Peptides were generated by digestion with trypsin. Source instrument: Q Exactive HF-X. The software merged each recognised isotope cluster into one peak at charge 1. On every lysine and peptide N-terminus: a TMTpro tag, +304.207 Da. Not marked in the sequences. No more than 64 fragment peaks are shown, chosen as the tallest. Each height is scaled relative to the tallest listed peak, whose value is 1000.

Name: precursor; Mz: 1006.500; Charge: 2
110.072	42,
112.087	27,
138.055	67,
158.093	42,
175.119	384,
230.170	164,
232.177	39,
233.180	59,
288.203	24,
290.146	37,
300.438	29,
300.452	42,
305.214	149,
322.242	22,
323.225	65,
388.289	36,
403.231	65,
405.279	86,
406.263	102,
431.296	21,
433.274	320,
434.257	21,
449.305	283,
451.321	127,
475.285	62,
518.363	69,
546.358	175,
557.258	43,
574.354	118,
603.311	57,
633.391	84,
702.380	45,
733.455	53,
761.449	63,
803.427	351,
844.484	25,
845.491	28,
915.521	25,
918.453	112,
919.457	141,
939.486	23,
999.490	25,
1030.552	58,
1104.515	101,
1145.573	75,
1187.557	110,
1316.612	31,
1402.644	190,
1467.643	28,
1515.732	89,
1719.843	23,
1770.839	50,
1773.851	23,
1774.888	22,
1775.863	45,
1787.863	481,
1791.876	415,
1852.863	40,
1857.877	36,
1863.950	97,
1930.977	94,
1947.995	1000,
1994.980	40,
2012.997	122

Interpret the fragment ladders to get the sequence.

Precursor record: m/z 1006.500 | charge 2+ | neutral mass 2010.985 Da.

Here is the y series, read from the C-terminus and starting from water plus a proton (19.018):
y1 175.119: +156.101 = R
y2 290.146: +115.027 = D
y3 403.231: +113.085 = L/I
y5 603.311: +200.080 = a gap that may be A + E, or C + P (this step gives no order)
y6 702.380: +99.069 = V
y7 803.427: +101.047 = T
y8 918.453: +115.026 = D
y ion 1104.515: +186.062 = a gap that may be W, or A + D, or E + G (this step gives no order)
Remainder from the last y ion to MH+: 907.48 = a gap (residues unknown)

Beginning at a proton (1.007), read the b ions from the N-terminus:
b1 433.274: +432.267 = Q with the terminal +304.21
b2 546.358: +113.084 = L/I
b3 633.391: +87.033 = S
b4 761.449: +128.058 = Q

b 761.449 plus y 1104.515 differs from the neutral mass plus two protons by 147.04 = M(+15.99)

What the steps support is QLSQM[Oxidation][gap 186.062]DTV[gap 200.080]LDR; they leave the rest open. Any L could be I.

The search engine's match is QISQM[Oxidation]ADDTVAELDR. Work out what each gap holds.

AD weighs 186.064, for the gap of 186.062.
AE weighs 200.080, for the gap of 200.080.
The whole peptide comes to 2010.985 Da, against 2010.985 measured.

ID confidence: 99%
Annotation: 175.119 = y1; 803.427 = y7; 433.274 = b1; 1402.644 = y13-64; 546.358 = b2; 305.214 = cleaved tag; 918.453 = y8; 1187.557 = y11-64; 1104.515 = y10; 1515.732 = y14-64; 405.279 = a1; 633.391 = b3; 1145.573 = b8-64; 518.363 = a2; 403.231 = y3; 761.449 = b4; 1030.552 = b7-64; 603.311 = y5; 733.455 = a4; 702.380 = y6; 158.093 = y1-17; 290.146 = y2; 112.087 = imm. R-17; 915.521 = b6-64; 844.484 = b5-64